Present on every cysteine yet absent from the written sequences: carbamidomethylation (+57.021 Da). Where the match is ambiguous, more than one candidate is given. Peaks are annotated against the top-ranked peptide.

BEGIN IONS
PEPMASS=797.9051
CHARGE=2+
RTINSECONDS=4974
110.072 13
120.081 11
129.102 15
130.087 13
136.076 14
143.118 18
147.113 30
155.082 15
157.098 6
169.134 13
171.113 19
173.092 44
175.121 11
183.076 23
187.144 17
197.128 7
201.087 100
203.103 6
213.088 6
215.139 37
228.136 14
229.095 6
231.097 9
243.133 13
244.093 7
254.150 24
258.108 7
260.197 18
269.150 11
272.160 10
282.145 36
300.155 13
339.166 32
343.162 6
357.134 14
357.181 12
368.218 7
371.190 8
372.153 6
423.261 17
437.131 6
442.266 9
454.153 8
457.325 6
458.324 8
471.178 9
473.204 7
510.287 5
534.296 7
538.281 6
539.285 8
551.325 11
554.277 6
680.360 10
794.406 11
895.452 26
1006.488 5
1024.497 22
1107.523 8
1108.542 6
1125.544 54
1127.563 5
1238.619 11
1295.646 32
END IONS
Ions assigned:
m/z 147.113: y(1)
m/z 260.197: y(2)
m/z 423.261: y(3)
m/z 551.325: y(4)
m/z 680.360: y(5)
m/z 794.406: y(6)
m/z 895.452: y(7)
m/z 1024.497: y(8)
m/z 1125.544: y(9)
m/z 1238.619: y(10)
m/z 1295.646: y(11)
m/z 201.087: b(2)
m/z 300.155: b(3)
m/z 357.181: b(4)
m/z 129.102: y(1)-H2O
m/z 130.087: y(1)-NH3
m/z 534.296: y(4)-NH3
m/z 1006.488: y(8)-H2O
m/z 1107.523: y(9)-H2O
m/z 183.076: b(2)-H2O
m/z 282.145: b(3)-H2O
m/z 339.166: b(4)-H2O
m/z 173.092: a(2)
m/z 272.160: a(3)
m/z 143.118: AV-CO internal
m/z 157.098: VG internal
m/z 171.113: AV internal
m/z 187.144: LT-CO internal
m/z 197.128: LT-H2O internal
m/z 203.103: TE-CO internal
m/z 213.088: TE-H2O internal
m/z 215.139: LT internal
m/z 228.136: AVG internal
m/z 231.097: TE internal
m/z 244.093: NE internal
m/z 258.108: EQ internal
m/z 372.153: NEQ internal
m/z 136.076: Imm-Y
Matches:
1. EAVGLTETNEQYIK	high, 99%
Modifications: none
Elemental formula: C69H111N17O26
Monoisotopic mass: 1593.7886 Da
Mass error: +4.4 ppm
Explained intensity: 75%
Bonds covered: 12 of 13
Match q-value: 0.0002
From protein: Resistance to inhibitors of cholinesterase protein 3 (ric-3, Q22472)
Taxon: Caenorhabditis elegans
Measured neutral mass: 1593.796 Da
Order not fixed by the main ion series: E1-A2

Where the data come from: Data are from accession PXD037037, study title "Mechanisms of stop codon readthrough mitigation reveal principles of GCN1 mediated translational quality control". The study's record names Caenorhabditis elegans and Homo sapiens. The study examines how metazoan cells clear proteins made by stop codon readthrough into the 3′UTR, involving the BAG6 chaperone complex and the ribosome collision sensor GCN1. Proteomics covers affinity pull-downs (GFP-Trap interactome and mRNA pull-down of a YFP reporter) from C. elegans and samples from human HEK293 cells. enzyme=trypsin. The measurements used Q Exactive HF as the mass spectrometer and HCD for fragmentation.